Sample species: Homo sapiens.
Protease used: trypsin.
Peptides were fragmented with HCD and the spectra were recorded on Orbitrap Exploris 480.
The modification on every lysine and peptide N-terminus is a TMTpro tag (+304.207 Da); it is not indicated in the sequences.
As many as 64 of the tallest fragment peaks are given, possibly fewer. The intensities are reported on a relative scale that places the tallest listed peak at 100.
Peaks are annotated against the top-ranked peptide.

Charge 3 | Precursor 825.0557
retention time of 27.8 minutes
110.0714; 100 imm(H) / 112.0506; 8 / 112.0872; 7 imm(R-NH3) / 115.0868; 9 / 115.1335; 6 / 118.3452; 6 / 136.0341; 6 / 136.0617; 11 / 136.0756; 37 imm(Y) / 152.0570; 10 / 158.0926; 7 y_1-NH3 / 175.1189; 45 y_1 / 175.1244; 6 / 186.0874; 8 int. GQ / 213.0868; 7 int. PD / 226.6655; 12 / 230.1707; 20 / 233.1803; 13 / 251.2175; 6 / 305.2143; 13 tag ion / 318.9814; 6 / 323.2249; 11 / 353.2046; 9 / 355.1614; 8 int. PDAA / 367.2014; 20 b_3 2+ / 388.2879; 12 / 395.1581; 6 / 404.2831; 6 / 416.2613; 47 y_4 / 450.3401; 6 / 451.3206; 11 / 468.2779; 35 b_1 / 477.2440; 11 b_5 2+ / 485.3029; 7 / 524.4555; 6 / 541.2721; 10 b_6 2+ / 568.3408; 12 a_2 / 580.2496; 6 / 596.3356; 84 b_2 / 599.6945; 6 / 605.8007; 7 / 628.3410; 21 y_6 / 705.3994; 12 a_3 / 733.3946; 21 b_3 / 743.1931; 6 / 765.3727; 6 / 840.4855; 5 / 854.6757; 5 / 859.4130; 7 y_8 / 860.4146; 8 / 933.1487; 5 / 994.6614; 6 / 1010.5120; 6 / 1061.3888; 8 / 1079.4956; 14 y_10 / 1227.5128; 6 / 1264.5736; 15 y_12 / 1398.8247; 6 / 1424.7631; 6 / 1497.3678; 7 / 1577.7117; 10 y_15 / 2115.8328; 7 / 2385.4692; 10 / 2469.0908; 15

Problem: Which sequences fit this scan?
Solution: YQHYGQQGQGYCQPDAAVR
Match confidence: 99%

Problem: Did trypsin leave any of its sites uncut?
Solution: No missed sites.